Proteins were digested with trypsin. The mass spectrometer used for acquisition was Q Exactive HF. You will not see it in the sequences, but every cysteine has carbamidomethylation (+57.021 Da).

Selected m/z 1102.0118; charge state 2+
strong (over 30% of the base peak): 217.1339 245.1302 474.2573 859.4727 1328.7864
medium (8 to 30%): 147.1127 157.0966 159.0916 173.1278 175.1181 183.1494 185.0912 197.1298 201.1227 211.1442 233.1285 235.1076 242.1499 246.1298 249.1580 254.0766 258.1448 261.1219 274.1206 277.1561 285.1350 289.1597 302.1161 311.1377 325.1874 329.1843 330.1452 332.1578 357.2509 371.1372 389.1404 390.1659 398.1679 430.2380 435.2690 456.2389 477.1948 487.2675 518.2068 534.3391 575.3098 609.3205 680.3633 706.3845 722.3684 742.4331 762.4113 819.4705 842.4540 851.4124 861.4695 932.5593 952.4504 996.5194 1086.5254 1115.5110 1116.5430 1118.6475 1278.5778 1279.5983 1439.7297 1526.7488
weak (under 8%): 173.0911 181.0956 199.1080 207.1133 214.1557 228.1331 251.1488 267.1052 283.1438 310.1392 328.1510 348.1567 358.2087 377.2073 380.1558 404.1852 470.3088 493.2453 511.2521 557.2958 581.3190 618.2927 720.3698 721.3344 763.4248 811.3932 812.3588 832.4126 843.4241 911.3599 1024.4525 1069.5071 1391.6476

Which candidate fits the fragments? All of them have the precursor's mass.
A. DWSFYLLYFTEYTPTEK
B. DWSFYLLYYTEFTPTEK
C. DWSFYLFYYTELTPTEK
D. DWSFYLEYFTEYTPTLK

The answer is DWSFYLLYYTEFTPTEK, option B.

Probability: 0.90
Fragment matches:
y1 +K: 147.1127
y3 +TE: 377.2073
y4 +P: 474.2573
y5 +T: 575.3098
y6 +F: 722.3684
y7 +E: 851.4124
y8 +T: 952.4504
y9 +Y: 1115.5110
y10 +Y: 1278.5778
y11 +L: 1391.6476
b2 +DW: 302.1161
b3 +S: 389.1404
b6 +FYL: 812.3588
y2-18: 258.1448
y4-18: 456.2389
y5-18: 557.2958
b3-18: 371.1372
b4-18: 518.2068
a2: 274.1206
int. PTE-18: 310.1392
int. PTE: 328.1510
int. SFY: 398.1679
int. SFYL: 511.2521
imm W: 159.0916